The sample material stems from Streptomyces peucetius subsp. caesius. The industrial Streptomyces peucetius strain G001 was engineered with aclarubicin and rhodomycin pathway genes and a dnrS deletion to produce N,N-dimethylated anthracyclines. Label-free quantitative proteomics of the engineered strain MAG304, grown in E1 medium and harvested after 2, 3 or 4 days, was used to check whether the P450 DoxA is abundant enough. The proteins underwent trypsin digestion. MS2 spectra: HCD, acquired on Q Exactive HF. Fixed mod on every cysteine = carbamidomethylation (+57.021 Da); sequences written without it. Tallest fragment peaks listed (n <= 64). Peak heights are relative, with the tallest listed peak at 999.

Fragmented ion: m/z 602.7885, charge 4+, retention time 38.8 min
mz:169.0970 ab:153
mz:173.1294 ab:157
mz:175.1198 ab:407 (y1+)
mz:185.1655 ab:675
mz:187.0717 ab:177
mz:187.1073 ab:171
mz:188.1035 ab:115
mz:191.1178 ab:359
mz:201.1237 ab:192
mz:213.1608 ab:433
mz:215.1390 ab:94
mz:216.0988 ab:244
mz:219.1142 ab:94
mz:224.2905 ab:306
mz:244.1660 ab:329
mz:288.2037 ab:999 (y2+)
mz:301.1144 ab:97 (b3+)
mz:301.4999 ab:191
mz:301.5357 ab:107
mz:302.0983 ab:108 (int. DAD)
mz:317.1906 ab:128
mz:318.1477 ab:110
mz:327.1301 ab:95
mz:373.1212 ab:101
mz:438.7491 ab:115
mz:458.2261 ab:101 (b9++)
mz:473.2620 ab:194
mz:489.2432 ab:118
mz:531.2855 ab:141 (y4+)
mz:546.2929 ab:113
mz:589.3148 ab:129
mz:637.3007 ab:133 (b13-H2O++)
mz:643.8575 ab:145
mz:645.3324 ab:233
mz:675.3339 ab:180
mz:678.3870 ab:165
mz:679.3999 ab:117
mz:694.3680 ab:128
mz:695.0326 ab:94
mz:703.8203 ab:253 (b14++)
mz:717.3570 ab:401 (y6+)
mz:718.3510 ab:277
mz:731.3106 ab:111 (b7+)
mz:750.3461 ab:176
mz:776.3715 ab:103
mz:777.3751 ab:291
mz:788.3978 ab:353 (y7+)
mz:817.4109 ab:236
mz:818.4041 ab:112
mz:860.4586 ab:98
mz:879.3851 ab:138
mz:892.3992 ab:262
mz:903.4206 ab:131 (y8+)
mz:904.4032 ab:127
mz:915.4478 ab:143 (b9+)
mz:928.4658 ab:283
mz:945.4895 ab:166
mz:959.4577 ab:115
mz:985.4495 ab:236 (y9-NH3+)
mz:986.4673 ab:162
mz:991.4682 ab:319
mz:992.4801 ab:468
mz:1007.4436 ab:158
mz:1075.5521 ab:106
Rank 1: NGEGVHHIAFGTADVDADAQDIR, probable, 90%
Modifications: none
Elemental formula: C101H154N32O37
Calculated mass: 2407.1153 Da
Error: +4.0 ppm
Neutral mass: 2407.125 Da
Residues the ladder does not order: N1-E3, G4-H7, I8-A9, F10-D14, D18-A19, Q20-D21